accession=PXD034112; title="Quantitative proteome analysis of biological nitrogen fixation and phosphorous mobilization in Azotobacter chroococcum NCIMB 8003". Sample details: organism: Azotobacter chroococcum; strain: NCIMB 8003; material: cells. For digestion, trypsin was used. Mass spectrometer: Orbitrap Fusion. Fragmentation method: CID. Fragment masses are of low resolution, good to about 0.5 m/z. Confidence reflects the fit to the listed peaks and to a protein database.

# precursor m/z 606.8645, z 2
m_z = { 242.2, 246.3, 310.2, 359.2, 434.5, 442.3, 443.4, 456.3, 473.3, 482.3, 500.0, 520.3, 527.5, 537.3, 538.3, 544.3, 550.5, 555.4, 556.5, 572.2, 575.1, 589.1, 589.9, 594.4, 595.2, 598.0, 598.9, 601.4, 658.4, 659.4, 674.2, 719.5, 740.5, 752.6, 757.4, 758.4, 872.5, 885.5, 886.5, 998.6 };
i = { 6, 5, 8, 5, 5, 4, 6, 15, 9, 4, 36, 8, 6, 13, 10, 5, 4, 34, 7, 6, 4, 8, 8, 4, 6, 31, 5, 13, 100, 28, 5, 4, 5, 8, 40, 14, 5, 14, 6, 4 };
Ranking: {"LTLQVGGANLAR": 0.99}
Mods: none | Formula: C52H93N17O16 | Bond coverage: 10 of 11 | Residues whose order the peaks leave open: A11-R12
Marked peaks: 658.4 = y7; 757.4 = y8; 500.0 = y10(2+); 555.4 = b5; 598.0 = p-H2O(2+); 659.4 = y7+i; 456.3 = b4; 758.4 = y8+i; 885.5 = y9; 537.3 = b5-H2O; 601.4 = y6; 473.3 = y4; 310.2 = b3-H2O; 556.5 = b5+i; 443.4 = y9(2+); 886.5 = y9+i; 544.3 = y5; 246.3 = y2; 740.5 = b8; 359.2 = y3; 550.5 = y11(2+); 998.6 = y10; 594.4 = b6-H2O